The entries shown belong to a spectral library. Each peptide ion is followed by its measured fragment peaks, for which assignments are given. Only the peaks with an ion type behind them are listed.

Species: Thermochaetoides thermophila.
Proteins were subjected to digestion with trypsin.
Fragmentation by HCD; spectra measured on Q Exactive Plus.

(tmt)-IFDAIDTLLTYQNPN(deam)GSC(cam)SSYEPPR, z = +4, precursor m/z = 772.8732
120.080 | 485 [Imm-F]
136.075 | 482 [Imm-Y]
175.118 | 217 [y1]
230.170 | 353 [cleaved tag]
343.253 | 235 [b1]
369.223 | 1000 [y3]
605.347 | 408 [b3]
661.328 | 311 [y5]
676.286 | 408 [y12++]
676.385 | 974 [b4]
748.360 | 304 [y6]
789.471 | 415 [b5]
835.384 | 388 [y7]
904.496 | 650 [b6]
987.532 | 344 [b7-H2O]
995.422 | 172 [y8]
1005.545 | 574 [b7]
1118.625 | 294 [b8]
1139.468 | 297 [y10]
1351.552 | 464 [y12]
How sure: fairly high, 95%

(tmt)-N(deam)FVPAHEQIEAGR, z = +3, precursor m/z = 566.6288
110.071 | 844 [Imm-H]
120.081 | 36 [Imm-F]
158.092 | 50 [y1-NH3]
175.119 | 146 [y1]
230.170 | 217 [cleaved tag]
267.108 | 75 [int(HE)]
286.150 | 41 [y3-NH3]
303.177 | 163 [y3]
345.196 | 426 [b1]
432.219 | 172 [y4]
448.744 | 144 [b6++]
470.235 | 238 [y8++]
492.264 | 303 [b2]
513.265 | 185 [b7++]
545.304 | 237 [y5]
554.279 | 141 [y10++]
560.628 | 52 [precursor-H2O+++]
560.958 | 66 [precursor-NH3+++]
563.339 | 110 [a3]
577.294 | 149 [b8++]
591.333 | 683 [b3]
633.835 | 36 [b9++]
655.351 | 73 [y6-H2O]
656.336 | 117 [y6-NH3]
673.362 | 490 [y6]
688.386 | 94 [b4]
731.429 | 265 [a5]
759.423 | 1000 [b5]
784.393 | 86 [y7-H2O]
802.404 | 823 [y7]
896.484 | 36 [b6]
939.464 | 174 [y8]
1010.499 | 109 [y9]
1107.552 | 151 [y10]
How sure: high, 99%

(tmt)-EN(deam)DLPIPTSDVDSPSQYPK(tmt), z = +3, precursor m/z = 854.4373
101.070 | 24 [Imm-Q]
136.075 | 47 [Imm-Y]
171.113 | 33 [int(PT-CO)]
181.096 | 25 [int(PT-H2O)]
185.091 | 32 [int(SP)]
199.107 | 43 [int(PT)]
230.170 | 161 [cleaved tag]
268.128 | 35 [int(PTS-H2O)]
286.138 | 25 [int(PTS)]
295.139 | 56 [int(PSQ-H2O)]
313.149 | 68 [int(PSQ)]
359.212 | 45 [b1]
376.274 | 198 [y1]
401.165 | 200 [int(PTSD)]
473.327 | 1000 [y2]
474.239 | 176 [b2]
474.769 | 47 [y6++]
500.233 | 53 [int(PTSDV)]
589.265 | 192 [b3]
615.260 | 122 [int(PTSDVD)]
636.391 | 262 [y3]
702.350 | 269 [b4]
747.422 | 52 [y4-NH3]
764.451 | 59 [y4]
799.404 | 144 [b5]
851.481 | 98 [y5]
884.492 | 238 [a6]
912.487 | 892 [b6]
948.534 | 282 [y6]
991.532 | 32 [b7-H2O]
1035.567 | 88 [y7]
1110.584 | 35 [b8]
1150.593 | 112 [y8]
1312.640 | 84 [b10]
1526.747 | 46 [b12]
1613.765 | 42 [b13]
How sure: high, 99%

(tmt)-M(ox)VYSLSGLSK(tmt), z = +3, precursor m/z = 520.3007
136.075 | 107 [Imm-Y]
173.128 | 38 [int(SL-CO)]
201.123 | 34 [int(SL)]
230.170 | 163 [cleaved tag]
376.275 | 625 [y1]
377.205 | 66 [b1]
463.307 | 1000 [y2]
476.273 | 190 [b2]
575.337 | 73 [b3-CH4SO]
576.390 | 130 [y3]
633.407 | 349 [y4]
639.336 | 162 [b3]
662.370 | 107 [b4-CH4SO]
702.435 | 42 [y5-H2O]
708.358 | 209 [b4-H2O]
720.445 | 278 [y5]
726.368 | 398 [b4]
775.454 | 51 [b5-CH4SO]
821.440 | 32 [b5-H2O]
839.453 | 117 [b5]
862.487 | 37 [b6-CH4SO]
919.507 | 88 [b7-CH4SO]
926.484 | 60 [b6]
965.494 | 48 [b7-H2O]
983.506 | 199 [b7]
How sure: high, 99%